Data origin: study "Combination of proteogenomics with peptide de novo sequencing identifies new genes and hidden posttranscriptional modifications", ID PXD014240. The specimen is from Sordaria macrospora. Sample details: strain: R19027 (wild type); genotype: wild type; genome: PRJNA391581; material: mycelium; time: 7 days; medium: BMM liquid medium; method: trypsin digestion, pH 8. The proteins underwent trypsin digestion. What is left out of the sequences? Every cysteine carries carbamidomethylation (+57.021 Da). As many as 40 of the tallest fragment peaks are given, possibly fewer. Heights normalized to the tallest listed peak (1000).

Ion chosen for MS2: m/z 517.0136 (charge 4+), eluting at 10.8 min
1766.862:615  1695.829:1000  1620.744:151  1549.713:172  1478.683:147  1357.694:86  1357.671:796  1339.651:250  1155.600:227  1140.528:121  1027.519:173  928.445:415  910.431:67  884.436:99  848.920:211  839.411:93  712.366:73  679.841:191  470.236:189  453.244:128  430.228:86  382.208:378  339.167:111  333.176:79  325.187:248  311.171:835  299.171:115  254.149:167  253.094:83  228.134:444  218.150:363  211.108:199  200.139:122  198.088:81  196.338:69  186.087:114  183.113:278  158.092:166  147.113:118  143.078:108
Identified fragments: 147.113 = y1; 158.092 = internal NA-CO; 186.087 = internal NA; 200.139 = a2; 211.108 = b2-NH3; 218.150 = y2; 228.134 = b2; 253.094 = internal HD; 299.171 = b3; 333.176 = y3; 339.167 = internal GD(-h2o)AI; 430.228 = internal SDKV; 470.236 = y4; 712.366 = y6; 839.411 = y16-H2O^2; 910.431 = b10; 928.445 = y8; 1027.519 = y9; 1155.600 = y10; 1339.651 = y12-H2O; 1357.671 = y12; 1695.829 = y16; 1766.862 = y17
Likeliest peptide: LNAAGD(-h2o)AISDKVSENKHDAK 0.70 or LNAAGDAISD(-h2o)KVSENKHDAK 0.10